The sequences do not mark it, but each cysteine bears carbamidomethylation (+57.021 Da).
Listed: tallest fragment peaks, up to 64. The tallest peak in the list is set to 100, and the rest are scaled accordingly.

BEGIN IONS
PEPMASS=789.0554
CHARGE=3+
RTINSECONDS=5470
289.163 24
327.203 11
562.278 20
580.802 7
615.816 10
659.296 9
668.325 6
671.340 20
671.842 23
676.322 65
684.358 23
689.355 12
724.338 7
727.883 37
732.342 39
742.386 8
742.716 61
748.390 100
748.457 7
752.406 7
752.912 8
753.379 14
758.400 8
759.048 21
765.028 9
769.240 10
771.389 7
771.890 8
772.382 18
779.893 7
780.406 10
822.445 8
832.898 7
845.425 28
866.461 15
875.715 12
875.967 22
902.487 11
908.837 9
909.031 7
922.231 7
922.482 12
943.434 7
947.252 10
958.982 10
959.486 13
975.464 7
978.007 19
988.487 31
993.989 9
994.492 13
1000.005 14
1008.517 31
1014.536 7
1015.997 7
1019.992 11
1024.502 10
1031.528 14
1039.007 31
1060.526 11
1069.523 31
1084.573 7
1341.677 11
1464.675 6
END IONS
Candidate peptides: no confident match
Neutral mass: 2364.144 Da

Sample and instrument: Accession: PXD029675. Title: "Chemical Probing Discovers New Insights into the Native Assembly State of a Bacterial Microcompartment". The specimen is from Salmonella enterica subsp. enterica serovar Typhimurium str. LT2. Experimental condition: strain: LT2; treatment: DSSO cross-linker. The digestion used trypsin. Mass spectrometer: Orbitrap Fusion Lumos. Fragmentation method: CID.